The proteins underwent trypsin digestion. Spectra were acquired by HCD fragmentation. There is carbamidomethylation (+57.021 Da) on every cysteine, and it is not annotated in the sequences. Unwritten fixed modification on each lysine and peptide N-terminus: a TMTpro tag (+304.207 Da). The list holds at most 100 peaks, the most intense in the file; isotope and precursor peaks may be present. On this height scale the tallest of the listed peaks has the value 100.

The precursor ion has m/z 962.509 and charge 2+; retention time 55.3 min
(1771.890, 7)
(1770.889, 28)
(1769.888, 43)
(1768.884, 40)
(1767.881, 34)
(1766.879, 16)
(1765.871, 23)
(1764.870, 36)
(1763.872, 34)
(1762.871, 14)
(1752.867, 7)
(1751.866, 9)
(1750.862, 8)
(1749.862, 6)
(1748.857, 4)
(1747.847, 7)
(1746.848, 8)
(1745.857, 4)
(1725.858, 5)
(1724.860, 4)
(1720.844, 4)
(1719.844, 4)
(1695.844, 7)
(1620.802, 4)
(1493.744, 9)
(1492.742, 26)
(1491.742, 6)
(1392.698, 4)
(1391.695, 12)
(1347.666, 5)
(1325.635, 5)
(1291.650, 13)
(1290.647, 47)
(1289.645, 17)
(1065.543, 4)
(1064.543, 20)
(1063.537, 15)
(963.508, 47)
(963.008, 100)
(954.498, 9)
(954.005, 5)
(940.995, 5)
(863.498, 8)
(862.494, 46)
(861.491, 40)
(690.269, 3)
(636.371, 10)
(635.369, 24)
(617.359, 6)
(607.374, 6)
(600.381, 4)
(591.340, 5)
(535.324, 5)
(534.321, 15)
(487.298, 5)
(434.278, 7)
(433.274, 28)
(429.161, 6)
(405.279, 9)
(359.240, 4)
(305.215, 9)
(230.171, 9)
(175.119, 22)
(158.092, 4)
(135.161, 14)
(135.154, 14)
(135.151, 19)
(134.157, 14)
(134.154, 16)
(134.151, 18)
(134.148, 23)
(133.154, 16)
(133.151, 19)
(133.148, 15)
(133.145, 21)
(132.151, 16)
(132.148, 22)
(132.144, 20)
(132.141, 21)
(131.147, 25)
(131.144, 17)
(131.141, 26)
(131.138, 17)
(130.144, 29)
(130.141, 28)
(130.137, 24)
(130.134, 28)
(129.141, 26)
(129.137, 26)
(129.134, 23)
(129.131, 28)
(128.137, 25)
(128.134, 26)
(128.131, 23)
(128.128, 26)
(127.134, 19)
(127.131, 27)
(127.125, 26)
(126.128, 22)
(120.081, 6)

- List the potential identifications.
  QTTPESDFNLQALR (prob. 99%)

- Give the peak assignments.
  y1 (175.12); y3 (359.24); y4 (487.30); y5 (600.38); y7 (861.49); y11 (1289.65); y13 (1491.74); b1 (433.27); b2 (534.32); b3 (635.37); y1-NH3 (158.09); b3-H2O (617.36); a1 (405.28); a3 (607.37); internal PESD (429.16); internal PESDFN (690.27); immonium F (120.08); tag ion (305.22); reporter ion (126.13); reporter ion (127.13); reporter ion (127.13); reporter ion (127.13); reporter ion (128.13); reporter ion (128.13); reporter ion (128.13); reporter ion (128.14); reporter ion (129.13); reporter ion (129.13); reporter ion (129.14); reporter ion (129.14); reporter ion (130.13); reporter ion (130.14); reporter ion (130.14); reporter ion (130.14); reporter ion (131.14); reporter ion (131.14); reporter ion (131.14); reporter ion (131.15); reporter ion (132.14); reporter ion (132.14); reporter ion (132.15); reporter ion (132.15); reporter ion (133.15); reporter ion (133.15); reporter ion (133.15); reporter ion (133.15); reporter ion (134.15); reporter ion (134.15); reporter ion (134.15); reporter ion (134.16); reporter ion (135.15); reporter ion (135.15); reporter ion (135.16); b1 isotope (434.28); b2 isotope (535.32); b3 isotope (636.37)

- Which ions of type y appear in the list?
  y1, y3, y4, y5, y7, y11 and y13.

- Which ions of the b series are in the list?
  b1, b2 and b3.

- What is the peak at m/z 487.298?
  The ion y4 gives the peak at m/z 487.298; it corresponds to the last 4 residues (QALR), charge 1+.